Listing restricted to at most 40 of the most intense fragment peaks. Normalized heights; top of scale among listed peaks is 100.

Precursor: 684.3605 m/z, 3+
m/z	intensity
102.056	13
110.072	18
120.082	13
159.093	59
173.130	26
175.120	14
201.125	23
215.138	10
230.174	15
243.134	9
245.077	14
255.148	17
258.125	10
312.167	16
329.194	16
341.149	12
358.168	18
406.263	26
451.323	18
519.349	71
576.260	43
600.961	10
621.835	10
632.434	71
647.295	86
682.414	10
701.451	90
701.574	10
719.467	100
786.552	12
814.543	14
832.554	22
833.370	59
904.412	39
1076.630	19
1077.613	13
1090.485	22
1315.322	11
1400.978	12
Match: (+304.21)-TLLSLEDAAWASC(+57.02)GPR, high, 99%
Chemical formula: C83[13C]7H144N22[15N]2O28S
Theoretical neutral mass: 2050.0478 Da
Bond coverage: 13 of 15
Protein: Rho guanine nucleotide exchange factor 10-like protein (Arhgef10l, A2AWP8)
Residues whose order the peaks leave open: S12-C13, G14-P15
Fragment ions:
| m/z | ion |
|---|---|
| 102.056 | imm(E) |
| 159.093 | imm(W) |
| 173.130 | LS-CO internal |
| 175.120 | y1 |
| 201.125 | LS internal |
| 215.138 | LE-CO internal |
| 243.134 | LE internal |
| 245.077 | ED internal |
| 255.148 | y2-NH3 |
| 258.125 | AW internal |
| 312.167 | y3-NH3 |
| 329.194 | y3 |
| 406.263 | b1 |
| 519.349 | b2 |
| 576.260 | y5 |
| 632.434 | b3 |
| 647.295 | y6 |
| 701.451 | b4-H2O |
| 719.467 | b4 |
| 814.543 | b5-H2O |
| 832.554 | b5 |
| 833.370 | y7 |
| 904.412 | y8 |
| 1076.630 | b7 |
| 1090.485 | y10 |

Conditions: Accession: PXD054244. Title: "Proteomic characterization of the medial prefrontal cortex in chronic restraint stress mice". The sample is from Mus musculus. Sample details: material: medial prefrontal cortex. Proteins were cut into peptides with trypsin. Measurements were performed with Orbitrap Fusion Lumos as the instrument.